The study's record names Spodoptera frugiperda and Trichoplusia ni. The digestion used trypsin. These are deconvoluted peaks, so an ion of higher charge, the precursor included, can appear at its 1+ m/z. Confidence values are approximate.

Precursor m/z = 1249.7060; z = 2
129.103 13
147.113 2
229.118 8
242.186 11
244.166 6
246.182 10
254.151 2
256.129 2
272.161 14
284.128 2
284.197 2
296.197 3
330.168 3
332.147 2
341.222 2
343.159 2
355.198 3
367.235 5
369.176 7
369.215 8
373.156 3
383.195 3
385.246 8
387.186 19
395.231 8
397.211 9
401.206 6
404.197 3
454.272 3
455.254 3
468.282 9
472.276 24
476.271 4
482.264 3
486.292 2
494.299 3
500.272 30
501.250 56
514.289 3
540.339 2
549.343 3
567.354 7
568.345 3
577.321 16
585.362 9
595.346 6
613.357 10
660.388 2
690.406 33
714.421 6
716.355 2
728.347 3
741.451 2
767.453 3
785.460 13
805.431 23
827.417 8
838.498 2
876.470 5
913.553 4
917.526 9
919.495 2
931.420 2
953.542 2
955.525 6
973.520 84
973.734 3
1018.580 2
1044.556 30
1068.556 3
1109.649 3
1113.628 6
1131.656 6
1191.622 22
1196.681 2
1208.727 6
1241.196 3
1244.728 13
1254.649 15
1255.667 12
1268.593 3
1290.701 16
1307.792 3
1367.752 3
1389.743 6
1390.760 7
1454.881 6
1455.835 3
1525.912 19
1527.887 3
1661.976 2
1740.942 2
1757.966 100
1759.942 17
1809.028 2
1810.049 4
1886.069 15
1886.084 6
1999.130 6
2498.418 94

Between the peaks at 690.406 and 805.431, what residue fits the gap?
The observed gap, 115.025, agrees with the residue mass of asparagine (N) with deamidation, 115.027.

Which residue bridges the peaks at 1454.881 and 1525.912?
It works out to 71.031, which fits alanine (A) (residue mass 71.037).

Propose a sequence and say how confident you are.
VETGILKPGTIVVFAPAN[Deamidated]ITTEVK
How sure: 99%

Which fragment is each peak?
y1 at 147.113; y2 at 246.182; y4 at 476.271; y5 at 577.321; y6 at 690.406; y7 at 805.431; y8 at 876.470; y9 at 973.520; y10 at 1044.556; y11 at 1191.622; y12 at 1290.701; y17 at 1757.966; y18 at 1886.069; y19 at 1999.130; b2 at 229.118; b3 at 330.168; b4 at 387.186; b5 at 500.272; b6 at 613.357; b7 at 741.451; b8 at 838.498; b11 at 1109.649; b12 at 1208.727; b13 at 1307.792; b14 at 1454.881; b15 at 1525.912; b18 at 1809.028; y1-H2O at 129.103; y9-H2O at 955.525; y17-NH3 at 1740.942; b4-H2O at 369.176; b5-H2O at 482.264; b6-H2O at 595.346; a5 at 472.276; a6 at 585.362; precursor-NH3^2 at 1241.196; precursor at 2498.418; internal LK at 242.186; internal TGI-H2O at 254.151; internal PGT at 256.129; internal TGI at 272.161; internal GIL at 284.197; internal TTE at 332.147; internal PGTI at 369.215; internal TGIL at 385.246; internal PAN[Deamidated]I at 397.211; internal ETGI at 401.206; internal PGTIV at 468.282; internal PGTIVV at 567.354

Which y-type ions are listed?
y1, y2, y4, y5, y6, y7, y8, y9, y10, y11, y12, y17, y18 and y19.

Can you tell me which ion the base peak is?
That peak, m/z 1757.966, is y17: the last 17 residues (PGTIVVFAPANITTEVK), charge 1+.

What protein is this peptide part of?
Elongation factor 1-alpha (Q26487, Spodoptera frugiperda), residues 253 to 276; number of other genes with the same peptide: 4.

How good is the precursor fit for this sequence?
Compared with the calculated m/z (1249.7094), the error amounts to -2.8 ppm.